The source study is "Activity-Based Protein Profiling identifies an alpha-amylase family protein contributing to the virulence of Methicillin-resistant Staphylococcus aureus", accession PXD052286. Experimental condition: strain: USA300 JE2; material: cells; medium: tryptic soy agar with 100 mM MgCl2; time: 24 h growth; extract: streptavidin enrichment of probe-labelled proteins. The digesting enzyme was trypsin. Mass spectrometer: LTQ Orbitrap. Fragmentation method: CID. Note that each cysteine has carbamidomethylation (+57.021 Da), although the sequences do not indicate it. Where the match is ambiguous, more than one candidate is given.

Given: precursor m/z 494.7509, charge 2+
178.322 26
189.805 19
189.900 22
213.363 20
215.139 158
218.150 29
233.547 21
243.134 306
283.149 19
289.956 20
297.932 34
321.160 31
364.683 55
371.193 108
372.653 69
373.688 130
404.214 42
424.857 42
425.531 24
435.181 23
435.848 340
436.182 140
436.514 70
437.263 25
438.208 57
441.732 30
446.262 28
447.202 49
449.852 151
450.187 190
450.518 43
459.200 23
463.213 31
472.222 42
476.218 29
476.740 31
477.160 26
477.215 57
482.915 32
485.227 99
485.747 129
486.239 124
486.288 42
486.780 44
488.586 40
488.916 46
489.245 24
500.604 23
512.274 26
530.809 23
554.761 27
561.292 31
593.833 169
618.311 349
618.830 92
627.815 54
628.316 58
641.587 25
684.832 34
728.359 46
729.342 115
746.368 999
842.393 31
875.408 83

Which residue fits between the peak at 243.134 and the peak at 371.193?
gap=128.059; residue=glutamine (Q); residue mass=128.059

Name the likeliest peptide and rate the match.
- IEQGDEVAK: 99%

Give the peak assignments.
y7+ 746.368
y6+ 618.311
b2+ 243.134
a2+ 215.139
y7++ 373.688
parent-H2O++ 485.747
parent-NH3++ 486.239
y7-NH3+ 729.342
b3+ 371.193
y8+ 875.408
y8++ 438.208
y7-H2O++ 364.683
y7-H2O+ 728.359
b8+ 842.393
y5+ 561.292
y2+ 218.150
y4+ 446.262

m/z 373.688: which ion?
m/z: 373.688 | Ion: y7++ | Description: the last 7 residues (QGDEVAK), charge 2+

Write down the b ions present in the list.
b2, b3 and b8.

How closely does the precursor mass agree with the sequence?
The calculated m/z equals 494.7509; accordingly, the error equals 0.0 ppm.